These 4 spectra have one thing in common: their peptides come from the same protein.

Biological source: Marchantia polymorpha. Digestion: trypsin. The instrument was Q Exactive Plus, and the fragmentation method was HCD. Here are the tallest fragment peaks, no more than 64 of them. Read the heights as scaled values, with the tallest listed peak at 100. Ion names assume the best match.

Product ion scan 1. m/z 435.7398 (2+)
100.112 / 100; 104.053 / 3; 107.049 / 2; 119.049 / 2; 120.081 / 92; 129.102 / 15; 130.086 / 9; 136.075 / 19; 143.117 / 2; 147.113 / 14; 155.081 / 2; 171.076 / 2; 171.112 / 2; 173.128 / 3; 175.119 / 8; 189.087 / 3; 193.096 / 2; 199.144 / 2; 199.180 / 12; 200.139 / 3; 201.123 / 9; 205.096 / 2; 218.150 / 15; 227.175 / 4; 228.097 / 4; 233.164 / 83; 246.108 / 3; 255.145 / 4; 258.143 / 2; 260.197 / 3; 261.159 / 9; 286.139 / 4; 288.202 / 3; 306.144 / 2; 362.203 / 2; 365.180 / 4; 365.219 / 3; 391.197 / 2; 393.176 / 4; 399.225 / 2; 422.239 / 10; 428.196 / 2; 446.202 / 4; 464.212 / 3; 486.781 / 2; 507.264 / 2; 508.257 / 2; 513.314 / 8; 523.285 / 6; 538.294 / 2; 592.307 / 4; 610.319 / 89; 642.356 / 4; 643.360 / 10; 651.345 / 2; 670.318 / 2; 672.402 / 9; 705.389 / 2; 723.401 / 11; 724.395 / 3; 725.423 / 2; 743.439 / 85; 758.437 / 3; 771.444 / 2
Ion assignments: 147.11: y1 +K; 218.15: y2 +A; 365.22: y3 +F; 422.24: y4 +G; 523.29: y5 +T; 610.32: y6 +S; 723.40: y7 +I; 362.20: y7++; 261.16: b2 +FI; 129.10: y1-H2O; 130.09: y1-NH3; 200.14: y2-H2O; 201.12: y2-NH3; 592.31: y6-H2O; 705.39: y7-H2O; 233.16: a2; 171.08: internal-ST-H2O; 189.09: internal-ST; 205.10: internal-GF; 228.10: internal-STG-H2O; 246.11: internal-STG; 306.14: internal-TGF; 393.18: internal-STGF; 120.08: immonium F
Rank 1: FISTGFAK (firm)

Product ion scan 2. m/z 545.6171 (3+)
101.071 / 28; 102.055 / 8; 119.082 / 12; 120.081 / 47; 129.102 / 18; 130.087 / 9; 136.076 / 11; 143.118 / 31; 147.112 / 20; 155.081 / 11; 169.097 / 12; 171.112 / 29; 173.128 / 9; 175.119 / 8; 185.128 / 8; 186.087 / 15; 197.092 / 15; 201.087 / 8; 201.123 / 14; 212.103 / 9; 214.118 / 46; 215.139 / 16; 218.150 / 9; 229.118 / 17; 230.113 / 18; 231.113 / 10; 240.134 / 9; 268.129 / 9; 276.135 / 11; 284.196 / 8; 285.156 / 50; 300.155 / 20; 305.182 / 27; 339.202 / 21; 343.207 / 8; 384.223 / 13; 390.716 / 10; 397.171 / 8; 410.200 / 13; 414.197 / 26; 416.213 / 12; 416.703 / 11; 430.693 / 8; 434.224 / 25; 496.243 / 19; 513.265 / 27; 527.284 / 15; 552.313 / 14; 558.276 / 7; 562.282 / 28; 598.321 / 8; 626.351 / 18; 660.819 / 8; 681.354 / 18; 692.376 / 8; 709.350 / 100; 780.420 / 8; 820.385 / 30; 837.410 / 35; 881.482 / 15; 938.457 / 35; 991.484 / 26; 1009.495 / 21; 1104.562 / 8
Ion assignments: 147.11: y1 +K; 218.15: y2 +A; 305.18: y3 +S; 434.22: y4 +E; 562.28: y5 +Q; 709.35: y6 +F; 837.41: y7 +Q; 938.46: y8 +T; 1009.50: y9 +A; 214.12: b2 +VN; 285.16: b3 +A; 384.22: b4 +V; 513.27: b5 +E; 626.35: b6 +I; 129.10: y1-H2O; 130.09: y1-NH3; 201.12: y2-NH3; 416.21: y4-H2O; 820.39: y7-NH3; 410.20: y7-H2O++; 991.48: y9-H2O; 1104.56: y10-H2O; 197.09: b2-NH3; 268.13: b3-NH3; 496.24: b5-NH3; 780.42: b8-H2O; 143.12: internal-AV-CO; 171.11: internal-AV; 185.13: internal-IA; 186.09: internal-NA; 212.10: internal-TQ-H2O; 229.12: internal-VE; 230.11: internal-TQ; 276.14: internal-QF; 300.16: internal-AVE; 414.20: internal-NAVE; 101.07: immonium Q; 102.06: immonium E; 120.08: immonium F
Rank 1: VNAVEIATQFQESAK (firm)

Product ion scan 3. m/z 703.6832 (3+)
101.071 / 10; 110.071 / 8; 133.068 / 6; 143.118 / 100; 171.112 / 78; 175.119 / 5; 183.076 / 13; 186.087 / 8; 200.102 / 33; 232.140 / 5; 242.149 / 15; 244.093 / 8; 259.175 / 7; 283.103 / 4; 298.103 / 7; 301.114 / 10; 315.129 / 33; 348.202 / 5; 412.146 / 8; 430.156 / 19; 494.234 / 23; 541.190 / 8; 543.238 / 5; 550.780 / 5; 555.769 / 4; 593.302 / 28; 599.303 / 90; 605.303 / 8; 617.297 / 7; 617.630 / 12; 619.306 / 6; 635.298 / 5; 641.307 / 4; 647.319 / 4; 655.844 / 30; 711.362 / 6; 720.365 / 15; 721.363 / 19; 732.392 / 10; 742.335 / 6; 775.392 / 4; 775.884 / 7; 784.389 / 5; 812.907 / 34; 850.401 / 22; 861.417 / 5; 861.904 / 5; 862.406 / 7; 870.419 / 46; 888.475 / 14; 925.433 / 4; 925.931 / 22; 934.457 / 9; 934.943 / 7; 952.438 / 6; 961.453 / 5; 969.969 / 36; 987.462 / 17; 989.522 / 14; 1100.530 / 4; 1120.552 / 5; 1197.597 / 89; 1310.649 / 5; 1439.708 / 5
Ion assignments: 175.12: y1 +R; 232.14: y2 +G; 593.30: y5 +PTY; 721.36: y6 +Q; 850.40: y7 +E; 987.46: y8 +H; 494.23: y8++; 550.78: y9++ +L; 1197.60: y10 +P; 599.30: y10++; 655.84: y11++ +I; 720.37: y12++ +E; 784.39: y13++ +Q; 812.91: y14++ +G; 870.42: y15++ +D; 934.46: y16++ +Q; 969.97: y17++ +A; 171.11: b2 +AV; 242.15: b3 +A; 711.36: y12-H2O++; 775.39: y13-H2O++; 775.88: y13-NH3++; 861.42: y15-H2O++; 861.90: y15-NH3++; 925.43: y16-H2O++; 925.93: y16-NH3++; 961.45: y17-NH3++; 143.12: a2; 186.09: internal-GQ; 200.10: internal-AQ; 244.09: internal-QD; 301.11: internal-QDG; 315.13: internal-AQD; 348.20: internal-PLH; 430.16: internal-DGQE; 605.30: internal-PLHEQ; 101.07: immonium Q; 110.07: immonium H; 862.41: y15-NH3++ M+1
Rank 1: AVAQDGQEIPLHEQPTYGR (firm)

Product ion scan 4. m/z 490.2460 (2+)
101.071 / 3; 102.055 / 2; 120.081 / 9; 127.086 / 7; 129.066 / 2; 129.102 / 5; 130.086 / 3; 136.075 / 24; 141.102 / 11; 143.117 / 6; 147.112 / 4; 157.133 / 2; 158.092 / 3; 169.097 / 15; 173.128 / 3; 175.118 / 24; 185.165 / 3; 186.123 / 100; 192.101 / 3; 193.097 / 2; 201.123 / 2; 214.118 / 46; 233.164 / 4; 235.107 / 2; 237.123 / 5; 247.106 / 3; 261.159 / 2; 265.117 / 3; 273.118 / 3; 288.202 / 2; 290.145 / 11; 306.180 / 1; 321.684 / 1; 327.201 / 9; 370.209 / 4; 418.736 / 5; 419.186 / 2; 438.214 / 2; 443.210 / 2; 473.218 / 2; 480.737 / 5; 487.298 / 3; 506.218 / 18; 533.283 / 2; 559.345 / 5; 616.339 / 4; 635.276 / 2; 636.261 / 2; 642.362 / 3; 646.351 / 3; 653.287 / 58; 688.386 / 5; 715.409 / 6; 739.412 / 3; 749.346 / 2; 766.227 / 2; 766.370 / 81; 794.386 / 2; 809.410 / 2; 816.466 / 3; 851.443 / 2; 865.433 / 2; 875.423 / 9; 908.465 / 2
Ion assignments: 175.12: y1 +R; 290.15: y2 +D; 419.19: y3 +E; 506.22: y4 +S; 653.29: y5 +F; 766.37: y6 +I; 865.43: y7 +V; 214.12: b2 +NV; 327.20: b3 +I; 158.09: y1-NH3; 273.12: y2-NH3; 635.28: y5-H2O; 636.26: y5-NH3; 749.35: y6-NH3; 186.12: a2; 233.16: internal-IF-CO; 235.11: internal-FS; 261.16: internal-IF; 102.06: immonium E; 120.08: immonium F
Rank 1: NVIFSEDR (firm)

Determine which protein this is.
Mg-protoporphyrin IX chelatase (AXG93_93s1460, A0A176WSA2).

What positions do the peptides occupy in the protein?
AVAQDGQEIPLHEQPTYGR (73-91), VNAVEIATQFQESAK (307-321), NVIFSEDR (499-506), FISTGFAK (731-738).

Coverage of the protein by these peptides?
Covered residues: 50/773 (6%).